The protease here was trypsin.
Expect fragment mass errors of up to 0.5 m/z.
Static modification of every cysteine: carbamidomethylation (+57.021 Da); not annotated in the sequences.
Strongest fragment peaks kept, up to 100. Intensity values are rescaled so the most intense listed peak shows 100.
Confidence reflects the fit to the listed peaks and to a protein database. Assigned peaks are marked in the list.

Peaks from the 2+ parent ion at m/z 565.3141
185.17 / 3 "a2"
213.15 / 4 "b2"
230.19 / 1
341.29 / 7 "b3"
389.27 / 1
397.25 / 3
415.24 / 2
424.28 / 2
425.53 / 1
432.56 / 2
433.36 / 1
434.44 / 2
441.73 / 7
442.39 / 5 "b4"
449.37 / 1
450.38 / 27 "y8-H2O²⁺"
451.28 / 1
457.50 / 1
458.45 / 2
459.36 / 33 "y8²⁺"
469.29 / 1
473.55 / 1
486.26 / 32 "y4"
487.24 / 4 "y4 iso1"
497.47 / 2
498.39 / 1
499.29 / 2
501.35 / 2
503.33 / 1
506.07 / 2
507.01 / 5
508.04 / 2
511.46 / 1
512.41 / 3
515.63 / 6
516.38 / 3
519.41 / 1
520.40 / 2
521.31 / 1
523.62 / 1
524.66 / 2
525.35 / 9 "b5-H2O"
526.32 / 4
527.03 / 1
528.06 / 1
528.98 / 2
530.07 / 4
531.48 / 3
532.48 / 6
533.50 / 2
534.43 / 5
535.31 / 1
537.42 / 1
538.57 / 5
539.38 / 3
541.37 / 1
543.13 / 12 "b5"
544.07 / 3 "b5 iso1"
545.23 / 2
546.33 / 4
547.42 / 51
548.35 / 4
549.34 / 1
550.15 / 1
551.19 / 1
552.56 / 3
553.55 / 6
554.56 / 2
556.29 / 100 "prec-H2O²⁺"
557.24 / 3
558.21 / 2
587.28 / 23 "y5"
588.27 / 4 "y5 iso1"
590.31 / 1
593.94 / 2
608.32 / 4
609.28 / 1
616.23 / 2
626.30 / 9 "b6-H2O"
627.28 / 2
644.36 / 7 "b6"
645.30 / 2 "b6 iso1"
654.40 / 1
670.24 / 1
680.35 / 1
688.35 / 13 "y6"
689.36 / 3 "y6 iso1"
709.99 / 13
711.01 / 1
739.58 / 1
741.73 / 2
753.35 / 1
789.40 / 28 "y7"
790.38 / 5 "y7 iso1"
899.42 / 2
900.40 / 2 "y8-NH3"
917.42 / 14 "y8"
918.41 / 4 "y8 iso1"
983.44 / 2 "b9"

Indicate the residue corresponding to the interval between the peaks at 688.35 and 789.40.
A gap of 101.05 fits threonine (T), residue mass 101.05.

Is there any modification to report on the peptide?
No, none.

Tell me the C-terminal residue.
Lysine, K.

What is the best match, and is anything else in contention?
VLQTTTPNQK [99%]

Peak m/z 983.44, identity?
For m/z 983.44, the assignment is b9: the first 9 residues (VLQTTTPNQ), charge 1+.